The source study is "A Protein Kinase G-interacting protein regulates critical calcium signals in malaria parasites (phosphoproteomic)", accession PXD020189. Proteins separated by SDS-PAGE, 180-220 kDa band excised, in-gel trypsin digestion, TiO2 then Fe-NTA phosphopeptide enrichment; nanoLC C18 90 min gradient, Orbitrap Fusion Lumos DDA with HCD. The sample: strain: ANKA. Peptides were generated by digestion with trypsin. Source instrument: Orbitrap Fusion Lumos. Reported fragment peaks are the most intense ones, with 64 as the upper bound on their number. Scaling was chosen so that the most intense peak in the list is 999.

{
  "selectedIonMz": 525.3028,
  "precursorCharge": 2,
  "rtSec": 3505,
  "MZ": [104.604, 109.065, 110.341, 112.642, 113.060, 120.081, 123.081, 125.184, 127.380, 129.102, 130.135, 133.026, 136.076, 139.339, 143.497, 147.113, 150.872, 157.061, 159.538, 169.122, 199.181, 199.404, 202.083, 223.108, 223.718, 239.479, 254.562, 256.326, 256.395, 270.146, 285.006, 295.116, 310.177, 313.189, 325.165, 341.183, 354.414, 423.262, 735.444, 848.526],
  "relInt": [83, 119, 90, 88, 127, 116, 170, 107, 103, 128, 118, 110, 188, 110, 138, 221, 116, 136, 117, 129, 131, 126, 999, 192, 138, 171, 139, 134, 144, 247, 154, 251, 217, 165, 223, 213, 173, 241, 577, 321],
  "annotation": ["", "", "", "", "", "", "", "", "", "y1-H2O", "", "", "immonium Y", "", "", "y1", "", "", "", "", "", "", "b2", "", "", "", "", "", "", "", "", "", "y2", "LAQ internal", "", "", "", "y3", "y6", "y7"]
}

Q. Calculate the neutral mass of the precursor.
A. The expression (m/z − 1.00728) × 2 evaluates to 1048.591 Da.

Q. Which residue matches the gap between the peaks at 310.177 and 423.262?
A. The spacing comes out at 113.085. That corresponds to leucine or isoleucine (L/I), residue mass 113.084.

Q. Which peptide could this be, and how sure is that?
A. SNLAQLLYK - confident

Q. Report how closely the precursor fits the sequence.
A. Calculated m/z: 525.3031; error: -0.6 ppm.

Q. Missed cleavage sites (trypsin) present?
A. The peptide contains none.